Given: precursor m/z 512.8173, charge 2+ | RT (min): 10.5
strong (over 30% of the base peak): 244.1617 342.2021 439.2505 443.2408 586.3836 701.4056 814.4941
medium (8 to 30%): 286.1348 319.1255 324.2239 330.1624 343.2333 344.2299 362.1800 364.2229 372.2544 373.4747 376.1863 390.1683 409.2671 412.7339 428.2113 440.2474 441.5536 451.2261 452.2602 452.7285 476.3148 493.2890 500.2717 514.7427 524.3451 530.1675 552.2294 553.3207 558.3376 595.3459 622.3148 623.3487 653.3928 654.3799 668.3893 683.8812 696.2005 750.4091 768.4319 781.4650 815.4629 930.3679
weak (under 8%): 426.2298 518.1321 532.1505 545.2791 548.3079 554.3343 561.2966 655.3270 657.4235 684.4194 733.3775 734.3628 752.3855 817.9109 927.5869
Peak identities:
* 814.4941 = y7
* 443.2408 = internal LDIT
* 586.3836 = y5
* 701.4056 = y6
* 244.1617 = y2
* 439.2505 = b4
* 342.2021 = y6-H2O²⁺
* 324.2239 = b3
* 330.1624 = internal DIT
* 372.2544 = y3
* 781.4650 = b7
* 927.5869 = y8
Peptide call: PILDITKPK
Certainty: fairly confident, 95%
Modifications: none
Molecular formula: C48H85N11O13
Precursor error: -12.5 ppm
Explained intensity: 44%
Backbone bonds with an ion: 6 of 8
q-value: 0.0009
Neutral mass: 1023.620 Da
Stretches of unproven order: I5-T6, P8-K9

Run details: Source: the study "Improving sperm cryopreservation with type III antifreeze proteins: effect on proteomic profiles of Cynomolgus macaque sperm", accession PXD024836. Proteolysis: trypsin. The measurements were made on timsTOF Pro.